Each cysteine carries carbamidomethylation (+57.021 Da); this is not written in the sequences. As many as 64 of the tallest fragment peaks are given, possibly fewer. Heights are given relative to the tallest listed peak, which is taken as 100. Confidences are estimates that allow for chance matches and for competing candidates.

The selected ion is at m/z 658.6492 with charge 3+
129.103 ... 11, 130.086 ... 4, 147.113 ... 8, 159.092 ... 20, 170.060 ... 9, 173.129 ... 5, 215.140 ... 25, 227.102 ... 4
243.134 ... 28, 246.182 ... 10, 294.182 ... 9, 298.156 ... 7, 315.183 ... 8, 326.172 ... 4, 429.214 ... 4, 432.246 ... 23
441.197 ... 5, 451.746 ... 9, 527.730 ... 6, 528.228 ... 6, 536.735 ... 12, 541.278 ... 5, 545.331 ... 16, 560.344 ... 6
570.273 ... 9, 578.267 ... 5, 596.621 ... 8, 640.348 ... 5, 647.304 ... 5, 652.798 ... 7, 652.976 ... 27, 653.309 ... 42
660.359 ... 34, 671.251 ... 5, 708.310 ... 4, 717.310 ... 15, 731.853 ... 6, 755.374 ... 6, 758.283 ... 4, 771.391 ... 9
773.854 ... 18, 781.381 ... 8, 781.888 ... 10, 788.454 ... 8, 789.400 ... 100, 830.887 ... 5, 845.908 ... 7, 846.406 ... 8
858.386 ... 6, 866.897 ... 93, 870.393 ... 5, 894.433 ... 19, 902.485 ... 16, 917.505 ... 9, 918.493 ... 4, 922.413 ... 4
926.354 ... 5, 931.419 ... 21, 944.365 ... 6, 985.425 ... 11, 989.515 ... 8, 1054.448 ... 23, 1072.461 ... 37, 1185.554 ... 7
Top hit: KWPEVDDDSIEDLGEVK (99%)
Modifications: none; Formula: C86H132N20O33; Intensity explained: 62%; Bonds covered: 12 of 16; Precursor neutral mass: 1972.926 Da; Stretches of unproven order: K1-W2, P3-E4, G14-E15
Fragment annotation:
129.103 ... 11 "y1-H2O", 130.086 ... 4 "y1-NH3", 147.113 ... 8 "y1", 159.092 ... 20 "imm. W", 170.060 ... 9 "unknown", 173.129 ... 5 "unknown", 215.140 ... 25 "IE-CO internal", 227.102 ... 4 "PE internal"
243.134 ... 28 "IE internal", 246.182 ... 10 "y2", 294.182 ... 9 "unknown", 298.156 ... 7 "b2-NH3", 315.183 ... 8 "b2", 326.172 ... 4 "PEV internal", 429.214 ... 4 "unknown", 432.246 ... 23 "y4"
441.197 ... 5 "PEVD internal", 451.746 ... 9 "y8++", 527.730 ... 6 "b9-H2O++", 528.228 ... 6 "b9-H2O++ isotope", 536.735 ... 12 "b9++", 541.278 ... 5 "b4", 545.331 ... 16 "y5", 560.344 ... 6 "unknown"
570.273 ... 9 "unknown", 578.267 ... 5 "unknown", 596.621 ... 8 "unknown", 640.348 ... 5 "b5", 647.304 ... 5 "unknown", 652.798 ... 7 "unknown", 652.976 ... 27 "precursor-NH3+++", 653.309 ... 42 "precursor-NH3+++ isotope"
660.359 ... 34 "y6", 671.251 ... 5 "PEVDDD internal", 708.310 ... 4 "unknown", 717.310 ... 15 "unknown", 731.853 ... 6 "unknown", 755.374 ... 6 "b6", 758.283 ... 4 "unknown", 771.391 ... 9 "y7-H2O"
773.854 ... 18 "unknown", 781.381 ... 8 "unknown", 781.888 ... 10 "unknown", 788.454 ... 8 "unknown", 789.400 ... 100 "y7", 830.887 ... 5 "unknown", 845.908 ... 7 "unknown", 846.406 ... 8 "unknown"
858.386 ... 6 "unknown", 866.897 ... 93 "unknown", 870.393 ... 5 "unknown", 894.433 ... 19 "unknown", 902.485 ... 16 "y8", 917.505 ... 9 "unknown", 918.493 ... 4 "unknown", 922.413 ... 4 "unknown"
926.354 ... 5 "unknown", 931.419 ... 21 "unknown", 944.365 ... 6 "unknown", 985.425 ... 11 "b8", 989.515 ... 8 "y9", 1054.448 ... 23 "b9-H2O", 1072.461 ... 37 "b9", 1185.554 ... 7 "b10"

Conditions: The sample was sourced from Homo sapiens. Method used for fragmentation: HCD.